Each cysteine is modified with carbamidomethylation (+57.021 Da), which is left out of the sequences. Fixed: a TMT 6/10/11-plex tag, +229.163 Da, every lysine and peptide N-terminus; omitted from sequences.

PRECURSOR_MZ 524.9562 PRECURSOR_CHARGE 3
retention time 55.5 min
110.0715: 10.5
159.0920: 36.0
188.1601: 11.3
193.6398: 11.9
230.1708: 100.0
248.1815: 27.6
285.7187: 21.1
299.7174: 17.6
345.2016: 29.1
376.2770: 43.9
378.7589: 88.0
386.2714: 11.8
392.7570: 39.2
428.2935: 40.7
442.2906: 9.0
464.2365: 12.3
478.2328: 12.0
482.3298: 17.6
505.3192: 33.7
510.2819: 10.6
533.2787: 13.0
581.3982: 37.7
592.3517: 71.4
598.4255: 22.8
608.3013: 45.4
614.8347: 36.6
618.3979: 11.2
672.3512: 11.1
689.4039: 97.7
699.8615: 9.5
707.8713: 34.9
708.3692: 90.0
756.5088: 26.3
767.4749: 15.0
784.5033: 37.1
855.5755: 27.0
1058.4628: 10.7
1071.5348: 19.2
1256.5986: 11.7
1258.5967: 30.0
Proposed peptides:
1. DTSITGELEK, carrying a sodium ion in place of a proton (+21.982 Da) at an undetermined site 40%
2. anything else 60%
What each peak is:
tag ion 230.1708
y1+ 376.2770
y9++ 614.8347
y2+ 505.3192
b1+ 345.2016
b3+ 533.2787
y3+ 618.3979

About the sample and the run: The specimen is from Homo sapiens. Sample conditions: material: lower extremity artery. The proteins underwent trypsin digestion. Fragmentation: HCD; instrument: TripleTOF 5600.